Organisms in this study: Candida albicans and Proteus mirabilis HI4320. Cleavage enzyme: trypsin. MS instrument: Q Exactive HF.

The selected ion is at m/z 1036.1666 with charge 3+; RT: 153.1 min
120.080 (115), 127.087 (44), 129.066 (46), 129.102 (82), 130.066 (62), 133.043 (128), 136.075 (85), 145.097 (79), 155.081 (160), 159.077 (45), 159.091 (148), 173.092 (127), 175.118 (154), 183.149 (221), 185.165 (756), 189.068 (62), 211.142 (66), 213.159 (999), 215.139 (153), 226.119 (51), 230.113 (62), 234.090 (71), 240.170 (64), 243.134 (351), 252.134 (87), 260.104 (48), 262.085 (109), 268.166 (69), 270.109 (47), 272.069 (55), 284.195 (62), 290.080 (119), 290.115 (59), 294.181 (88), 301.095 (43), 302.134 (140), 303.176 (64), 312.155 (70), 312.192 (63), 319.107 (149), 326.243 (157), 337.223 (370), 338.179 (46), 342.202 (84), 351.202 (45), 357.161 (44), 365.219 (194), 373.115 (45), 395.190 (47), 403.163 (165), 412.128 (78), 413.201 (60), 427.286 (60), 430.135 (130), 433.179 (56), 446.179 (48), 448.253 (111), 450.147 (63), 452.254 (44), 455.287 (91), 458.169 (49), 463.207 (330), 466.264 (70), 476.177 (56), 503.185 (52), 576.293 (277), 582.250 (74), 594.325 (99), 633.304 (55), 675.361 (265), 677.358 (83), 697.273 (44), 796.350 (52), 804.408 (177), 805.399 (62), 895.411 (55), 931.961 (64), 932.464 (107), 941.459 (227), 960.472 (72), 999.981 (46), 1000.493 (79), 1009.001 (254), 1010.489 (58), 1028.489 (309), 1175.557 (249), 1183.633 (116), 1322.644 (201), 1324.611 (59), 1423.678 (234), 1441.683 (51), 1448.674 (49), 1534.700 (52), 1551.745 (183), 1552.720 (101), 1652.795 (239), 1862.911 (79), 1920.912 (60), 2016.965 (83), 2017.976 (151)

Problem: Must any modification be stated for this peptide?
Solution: Yes. To be listed: carbamidomethylation on C5 and carbamidomethylation on C25.

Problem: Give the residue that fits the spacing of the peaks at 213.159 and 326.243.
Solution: Measured gap 113.084 versus residue mass 113.084: a match to leucine or isoleucine (L/I).

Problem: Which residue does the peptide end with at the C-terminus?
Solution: R (arginine).

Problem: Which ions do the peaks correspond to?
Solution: 120.080 = imm F; 127.087 = internal PG-CO; 133.043 = imm C(cam); 155.081 = internal PG; 159.077 = internal TG; 175.118 = y1; 183.149 = internal PI-CO; 185.165 = a2; 189.068 = internal GM; 211.142 = internal PI; 213.159 = b2; 215.139 = internal IT; 230.113 = internal TQ; 234.090 = internal C(cam)T-CO; 243.134 = internal IE; 252.134 = internal PGP; 260.104 = internal GMA; 262.085 = internal C(cam)T; 268.166 = internal GPI; 270.109 = internal DPG; 272.069 = internal EC(cam)-H2O; 290.080 = internal EC(cam); 290.115 = internal TGM; 294.181 = internal PIT-H2O; 301.095 = internal C(cam)TG-H2O; 303.176 = y2; 312.192 = internal PIT; 319.107 = internal C(cam)TG; 326.243 = b3; 338.179 = y5^2; 342.202 = internal VIE; 365.219 = internal PGPI; 403.163 = internal IEC(cam); 446.179 = y3-NH3; 450.147 = internal C(cam)TGM; 455.287 = b4; 463.207 = y3; 466.264 = internal PGPIT; 576.293 = y4; 594.325 = internal PGPITQ; 675.361 = y5; 804.408 = y6; 931.961 = y15^2; 932.464 = y15^2+i; 941.459 = y7; 960.472 = y16^2; 999.981 = y17-H2O^2; 1000.493 = y17-NH3^2; 1009.001 = y17^2; 1010.489 = y8-H2O; 1028.489 = y8; 1175.557 = y9; 1322.644 = y10; 1423.678 = y11; 1534.700 = y12-NH3; 1551.745 = y12; 1652.795 = y13; 1862.911 = y15; 2016.965 = y17; 2017.976 = y17+i

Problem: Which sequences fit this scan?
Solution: LVIEC(cam)TGMADPGPITQTFFSHEVIC(cam)QR
P(correct): 0.99

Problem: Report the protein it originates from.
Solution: ATP-binding protein (PMI0144, B4EU82, Proteus mirabilis), residues 94 to 120.